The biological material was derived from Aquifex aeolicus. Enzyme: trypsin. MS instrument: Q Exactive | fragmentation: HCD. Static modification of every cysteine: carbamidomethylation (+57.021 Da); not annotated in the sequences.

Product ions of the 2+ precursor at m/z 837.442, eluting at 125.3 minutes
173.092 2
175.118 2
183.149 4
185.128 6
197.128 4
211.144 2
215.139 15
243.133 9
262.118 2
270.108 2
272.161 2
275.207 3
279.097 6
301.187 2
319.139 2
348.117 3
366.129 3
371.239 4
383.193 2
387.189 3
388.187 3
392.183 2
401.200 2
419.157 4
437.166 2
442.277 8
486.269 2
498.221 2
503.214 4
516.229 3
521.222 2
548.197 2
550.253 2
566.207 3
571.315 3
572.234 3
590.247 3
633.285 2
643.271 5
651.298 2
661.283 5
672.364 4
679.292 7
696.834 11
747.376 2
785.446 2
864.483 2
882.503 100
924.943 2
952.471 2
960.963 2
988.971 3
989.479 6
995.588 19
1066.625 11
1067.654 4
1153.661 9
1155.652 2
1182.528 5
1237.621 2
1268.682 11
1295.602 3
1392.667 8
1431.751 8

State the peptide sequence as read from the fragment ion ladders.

The precursor's neutral mass is 1672.869 Da, given m/z 837.442 and charge 2+.

y ladder from the C-terminus, baseline water + proton = 19.018:
y1 175.118: +156.100 = R
y3 371.239: +196.121 = a gap, perhaps P + V
y4 442.277: +71.038 = A
y5 571.315: +129.038 = E
y6 672.364: +101.049 = T
y7 785.446: +113.082 = L/I
y8 882.503: +97.057 = P
y9 995.588: +113.085 = L/I
y10 1066.625: +71.037 = A
y11 1153.661: +87.036 = S
y12 1268.682: +115.021 = D
y13 1431.751: +163.069 = Y
Subtract the last y ion from the whole peptide (MH+): 242.13 = a gap, perhaps E + L/I, or K + N

The b-ion series, read from the N-terminus, with a start of 1.007 (one proton):
b2 243.133: +242.126 = a gap, perhaps E + L/I, or K + N
b4 521.222: +278.089 = a gap, perhaps D + Y, or F + M, or M + M(+15.99)
b6 679.292: +158.070 = a gap, perhaps A + S, or G + T

Together the steps give [242.126 Da]YDSALPLTEA[196.121 Da]R, with each open stretch written as its mass. Mass does not tell L from I, so L stands for either.

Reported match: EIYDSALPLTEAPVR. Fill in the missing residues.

242.126 = EI (calculated 242.127)
196.121 = PV (calculated 196.121)
The whole peptide comes to 1672.867 Da, against 1672.869 measured.

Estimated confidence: 0.99
Ion assignments:
y1 175.118
LP-CO internal 183.149
AL internal 185.128
PV internal 197.128
LP internal 211.144
a2 215.139
b2 243.133
SAL internal 272.161
YD internal 279.097
YDS-H2O internal 348.117
YDS internal 366.129
y3 371.239
DSAL internal 387.189
b3-H2O 388.187
IYD internal 392.183
YDSA internal 437.166
y4 442.277
b4-H2O 503.214
b4 521.222
y5 571.315
b5-H2O 590.247
a6 651.298
b6-H2O 661.283
y6 672.364
b6 679.292
y7 785.446
y8-H2O 864.483
y8 882.503
y9 995.588
y10 1066.625
y11 1153.661
y12 1268.682
y13 1431.751